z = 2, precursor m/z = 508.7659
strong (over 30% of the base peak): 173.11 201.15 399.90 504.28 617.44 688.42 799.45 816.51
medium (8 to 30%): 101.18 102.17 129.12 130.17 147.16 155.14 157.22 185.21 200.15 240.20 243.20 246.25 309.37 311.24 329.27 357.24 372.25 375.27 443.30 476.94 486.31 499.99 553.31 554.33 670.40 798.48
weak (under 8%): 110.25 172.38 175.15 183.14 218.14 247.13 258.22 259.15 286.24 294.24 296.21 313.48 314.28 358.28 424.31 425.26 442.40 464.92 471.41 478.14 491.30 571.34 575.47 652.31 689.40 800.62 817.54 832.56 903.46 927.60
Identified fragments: 147.16 is y1 +K, 246.25 is y2 +V, 375.27 is y3 +E, 504.28 is y4 +E, 617.44 is y5 +L, 309.37 is y5++, 688.42 is y6 +A, 816.51 is y7 +Q, 201.15 is b2 +AE, 329.27 is b3 +Q, 129.12 is y1-H2O, 357.24 is y3-H2O, 486.31 is y4-H2O, 670.40 is y6-H2O, 798.48 is y7-H2O, 799.45 is y7-NH3, 399.90 is y7-H2O++, 927.60 is y8-H2O, 183.14 is b2-H2O, 311.24 is b3-H2O, 173.11 is a2, 372.25 is a4, 499.99 is prec-H2O++, 689.40 is y6 iso1, 800.62 is y7-NH3 iso1, 817.54 is y7 iso1
Proposed peptide: AEQALEEVK [very strong, 99%]
Mods: none
Elemental formula: C43H73N11O17
Monoisotopic mass: 1015.5186 Da
Intensity explained: 71%
Backbone bonds with an ion: 7 of 8
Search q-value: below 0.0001
Precursor neutral mass: 1015.517 Da
Residues whose order the peaks leave open: A1-E2

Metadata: Sample conditions: organism: Salmonella enterica serovar Typhimurium; material: cells; medium: M9CA medium with glucose. Digestion of the proteins employed trypsin. Spectra from Orbitrap Fusion Lumos. Fragment m/z values are accurate only to about 0.5.